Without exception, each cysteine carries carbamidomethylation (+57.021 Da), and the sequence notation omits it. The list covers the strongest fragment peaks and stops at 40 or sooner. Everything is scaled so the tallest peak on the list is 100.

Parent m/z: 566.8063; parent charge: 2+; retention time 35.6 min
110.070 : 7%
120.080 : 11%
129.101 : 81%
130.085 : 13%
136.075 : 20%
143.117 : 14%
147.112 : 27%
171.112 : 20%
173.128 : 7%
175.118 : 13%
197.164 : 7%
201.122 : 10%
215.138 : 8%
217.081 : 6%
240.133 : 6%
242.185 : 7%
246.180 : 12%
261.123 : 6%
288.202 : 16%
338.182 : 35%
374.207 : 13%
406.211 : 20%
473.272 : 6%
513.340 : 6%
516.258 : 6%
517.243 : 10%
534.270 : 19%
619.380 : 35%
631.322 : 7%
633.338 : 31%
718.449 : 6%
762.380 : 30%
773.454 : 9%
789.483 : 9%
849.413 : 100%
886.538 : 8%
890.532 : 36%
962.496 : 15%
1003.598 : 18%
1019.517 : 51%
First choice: LGLSEVQCVK
Certainty: very strong
Modified residues: only the fixed ones
Mass error: +2.0 ppm
Explained intensity: 62%
Measured neutral mass: 1131.598 Da
Annotated peaks: 147.112 is y1 | 246.180 is y2 | 406.211 is y3 | 534.270 is y4 | 633.338 is y5 | 762.380 is y6 | 849.413 is y7 | 962.496 is y8 | 1019.517 is y9 | 171.112 is b2 | 129.101 is y1-H2O | 130.085 is y1-NH3 | 516.258 is y4-H2O | 517.243 is y4-NH3 | 143.117 is a2 | 173.128 is int LS-CO | 201.122 is int LS | 217.081 is int SE

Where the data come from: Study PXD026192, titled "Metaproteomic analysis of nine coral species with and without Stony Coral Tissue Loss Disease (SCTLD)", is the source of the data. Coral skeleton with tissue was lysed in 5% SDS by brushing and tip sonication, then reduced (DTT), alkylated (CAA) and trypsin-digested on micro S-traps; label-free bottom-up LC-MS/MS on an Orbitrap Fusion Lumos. Recorded for this sample: organism: Meandrina meandrites; material: coral nubbin (tissue with skeleton). Proteins were digested with trypsin. The instrument was Orbitrap Fusion Lumos.